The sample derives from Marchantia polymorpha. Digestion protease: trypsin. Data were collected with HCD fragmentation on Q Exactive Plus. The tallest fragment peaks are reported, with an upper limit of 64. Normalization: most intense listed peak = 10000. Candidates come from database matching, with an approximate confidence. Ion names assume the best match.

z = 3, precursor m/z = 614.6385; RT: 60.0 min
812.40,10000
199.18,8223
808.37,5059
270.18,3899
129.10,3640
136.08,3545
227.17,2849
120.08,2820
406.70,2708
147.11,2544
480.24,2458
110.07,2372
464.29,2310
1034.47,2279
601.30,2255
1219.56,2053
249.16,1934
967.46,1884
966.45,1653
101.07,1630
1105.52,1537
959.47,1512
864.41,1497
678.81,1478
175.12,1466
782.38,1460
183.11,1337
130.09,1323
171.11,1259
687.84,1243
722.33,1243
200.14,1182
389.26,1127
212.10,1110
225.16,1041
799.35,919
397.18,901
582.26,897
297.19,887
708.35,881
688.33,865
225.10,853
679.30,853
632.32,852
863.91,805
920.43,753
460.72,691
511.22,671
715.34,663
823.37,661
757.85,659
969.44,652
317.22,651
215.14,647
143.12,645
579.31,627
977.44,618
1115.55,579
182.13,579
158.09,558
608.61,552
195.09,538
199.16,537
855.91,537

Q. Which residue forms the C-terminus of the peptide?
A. Residue: lysine (K).

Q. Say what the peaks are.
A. 199.18 [a2] | 808.37 [y16^2] | 129.10 [y1-H2O] | 227.17 [b2] | 120.08 [imm F] | 147.11 [y1] | 110.07 [imm H] | 464.29 [y4] | 1034.47 [y10] | 1219.56 [y12] | 1105.52 [y11] | 678.81 [y13^2] | 130.09 [y1-NH3] | 171.11 [internal-GI] | 722.33 [y14^2] | 212.10 [internal-GGP] | 799.35 [y16-H2O^2] | 397.18 [internal-TASH] | 708.35 [y6] | 225.10 [internal-SH] | 920.43 [y8] | 460.72 [y8^2] | 823.37 [y7] | 757.85 [y15^2] | 317.22 [y3] | 215.14 [internal-LT] | 143.12 [internal-GI-CO] | 579.31 [y5] | 977.44 [y9] | 855.91 [y17-H2O^2]

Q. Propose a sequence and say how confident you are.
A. ILTASHNAGGPDEDFGIK 99%